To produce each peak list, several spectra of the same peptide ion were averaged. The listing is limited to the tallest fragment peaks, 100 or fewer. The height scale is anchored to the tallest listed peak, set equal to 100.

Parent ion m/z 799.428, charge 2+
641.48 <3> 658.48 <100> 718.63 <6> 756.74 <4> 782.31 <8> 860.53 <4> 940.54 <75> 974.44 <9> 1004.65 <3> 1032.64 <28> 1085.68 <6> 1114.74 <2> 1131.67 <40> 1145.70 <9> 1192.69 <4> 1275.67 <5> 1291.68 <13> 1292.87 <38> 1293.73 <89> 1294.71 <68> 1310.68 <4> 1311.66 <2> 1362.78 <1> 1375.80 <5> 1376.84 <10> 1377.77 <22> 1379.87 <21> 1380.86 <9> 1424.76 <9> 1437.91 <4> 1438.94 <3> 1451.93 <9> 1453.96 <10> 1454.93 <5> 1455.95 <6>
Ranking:
1. [+304.2054]-YVGNSDLQLER, fairly confident, 90%
Mods: an iTRAQ 8-plex tag on the N-terminus
Formula: C62[13C]7H112N19[15N]O23
Explained intensity: 30%
Bonds covered: 3 of 10
Protein match: Tubulin beta-6 chain (TUBB6, P29514)
Fragment matches:
641.48 y5-NH3
658.48 y5
860.53 y7
940.54 b6
974.44 y8

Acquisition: The origin of the sample is Arabidopsis thaliana. Fragmentation mode: CID. Fragment tolerance: 0.5 m/z.